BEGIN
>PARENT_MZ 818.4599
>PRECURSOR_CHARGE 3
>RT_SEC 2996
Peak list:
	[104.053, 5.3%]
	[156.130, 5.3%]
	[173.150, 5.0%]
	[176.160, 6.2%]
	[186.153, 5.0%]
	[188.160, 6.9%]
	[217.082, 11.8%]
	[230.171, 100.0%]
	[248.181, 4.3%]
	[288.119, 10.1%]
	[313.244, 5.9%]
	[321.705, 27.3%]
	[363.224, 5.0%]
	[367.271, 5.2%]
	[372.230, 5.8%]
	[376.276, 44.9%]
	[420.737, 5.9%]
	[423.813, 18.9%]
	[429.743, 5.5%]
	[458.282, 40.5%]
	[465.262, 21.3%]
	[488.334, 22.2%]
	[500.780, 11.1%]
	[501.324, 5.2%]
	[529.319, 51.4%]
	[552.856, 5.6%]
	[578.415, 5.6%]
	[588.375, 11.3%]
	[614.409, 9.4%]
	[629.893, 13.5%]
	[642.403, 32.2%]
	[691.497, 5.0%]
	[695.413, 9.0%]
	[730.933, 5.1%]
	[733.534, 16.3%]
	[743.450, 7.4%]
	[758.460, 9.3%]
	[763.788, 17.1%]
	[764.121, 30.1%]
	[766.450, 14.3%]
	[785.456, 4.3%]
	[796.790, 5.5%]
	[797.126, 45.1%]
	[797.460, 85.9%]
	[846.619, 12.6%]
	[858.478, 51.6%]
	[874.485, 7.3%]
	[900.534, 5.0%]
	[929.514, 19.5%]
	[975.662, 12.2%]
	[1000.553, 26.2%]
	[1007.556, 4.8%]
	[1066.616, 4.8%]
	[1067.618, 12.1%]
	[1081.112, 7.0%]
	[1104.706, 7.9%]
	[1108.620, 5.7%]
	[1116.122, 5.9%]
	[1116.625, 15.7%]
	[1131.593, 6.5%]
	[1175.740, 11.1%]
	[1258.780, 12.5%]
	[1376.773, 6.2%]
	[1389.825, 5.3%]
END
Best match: (+229.16)-K(+100.02)AITDAAMM(+15.99)AEELK(+229.16)K(+229.16) (confidence 85%) or (+229.16)-K(+100.02)AITDAAM(+15.99)MAEELK(+229.16)K(+229.16) (confidence 5%)
Intensity explained: 77%; Bonds covered: 14 of 14; Neutral mass: 2452.358 Da; Order taken from the database: none
Fragment matches for the leading candidate: 104.053: imm. M, 217.082: int(TD), 230.171: tag ion, 288.119: int(TDA), 321.705: b3++, 363.224: b4-H2O++, 367.271: y2++, 372.230: b4++, 376.276: y1+, 420.737: b5-H2O++, 423.813: y3++, 429.743: b5++, 458.282: b1+, 465.262: b6++, 488.334: y4++, 500.780: b7++, 501.324: a2+, 529.319: b2+, 552.856: y5++, 588.375: y6++, 614.409: a3+, 642.403: b3+, 733.534: y2+, 743.450: b4+, 797.126: prec-CH4SO+++, 797.460: prec-CH4SO+++ 13C, 846.619: y3+, 858.478: b5+, 929.514: b6+, 975.662: y4+, 1000.553: b7+, 1104.706: y5+, 1131.593: b8+, 1175.740: y6+, 1258.780: y7-CH4SO+, 1389.825: y8-CH4SO+

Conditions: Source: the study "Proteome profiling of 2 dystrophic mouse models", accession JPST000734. Sample from Mus musculus. Protein digestion was performed with trypsin. MS/MS on Q Exactive, fragmentation by HCD.